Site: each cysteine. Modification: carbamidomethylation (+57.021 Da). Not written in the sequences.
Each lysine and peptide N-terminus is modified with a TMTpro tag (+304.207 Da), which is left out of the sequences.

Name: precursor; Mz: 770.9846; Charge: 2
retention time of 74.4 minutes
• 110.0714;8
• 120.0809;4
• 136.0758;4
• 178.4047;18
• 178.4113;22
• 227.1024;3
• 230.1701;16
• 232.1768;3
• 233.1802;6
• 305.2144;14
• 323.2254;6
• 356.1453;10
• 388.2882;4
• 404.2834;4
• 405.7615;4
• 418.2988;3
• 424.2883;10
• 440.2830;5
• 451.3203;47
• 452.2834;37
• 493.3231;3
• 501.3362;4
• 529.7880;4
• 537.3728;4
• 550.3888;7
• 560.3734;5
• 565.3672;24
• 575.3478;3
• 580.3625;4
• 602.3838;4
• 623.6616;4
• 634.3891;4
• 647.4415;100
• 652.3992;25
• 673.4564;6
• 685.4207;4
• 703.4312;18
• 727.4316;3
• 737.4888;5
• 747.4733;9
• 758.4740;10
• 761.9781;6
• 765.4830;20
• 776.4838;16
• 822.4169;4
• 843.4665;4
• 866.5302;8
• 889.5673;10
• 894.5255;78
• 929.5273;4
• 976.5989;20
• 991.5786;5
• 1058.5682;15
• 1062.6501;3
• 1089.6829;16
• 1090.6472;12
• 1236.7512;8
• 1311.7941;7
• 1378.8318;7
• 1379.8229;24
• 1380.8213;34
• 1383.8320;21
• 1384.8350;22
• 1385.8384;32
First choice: FLSLEPVK
Reliability: 0.99
Modifications: only the fixed ones
Formula: C61[13C]14H123N11[15N]4O18
Calculated monoisotopic mass: 1539.9522 Da
Matched intensity: 58%
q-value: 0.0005
From protein: G1/S-specific cyclin-D1 (CCND1, P24385)
Position in protein: 88-95
Observed mass: 1539.955 Da
Order taken from the database: none
Assignments:
- y1, 451.3203
- y2, 550.3888
- y3, 647.4415
- y4, 776.4838
- y5, 889.5673
- y6, 976.5989
- y7, 1089.6829
- b1, 452.2834
- b2, 565.3672
- b3, 652.3992
- b4, 765.4830
- b5, 894.5255
- b6, 991.5786
- b7, 1090.6472
- y4-H2O, 758.4740
- b3-H2O, 634.3891
- b4-H2O, 747.4733
- a1, 424.2883
- a2, 537.3728
- a4, 737.4888
- a5, 866.5302
- a7, 1062.6501
- parent-H2O 2+, 761.9781
- internal EP, 227.1024
- Imm-F, 120.0809
- whole tag, 305.2144

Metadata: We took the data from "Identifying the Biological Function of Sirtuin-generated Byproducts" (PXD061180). Sampled organism(s): Homo sapiens. Conditions of this sample: strain: HCT116; material: cell lysate; extract: soluble fraction after 48-58 °C heat gradient; multiplexed treatments: water control, O-acetyl-ADP-ribose, ADP-ribose, nicotinamide, NAD, AMP (1 mM each). Digested with trypsin. Data were collected with HCD fragmentation on Orbitrap Fusion Lumos.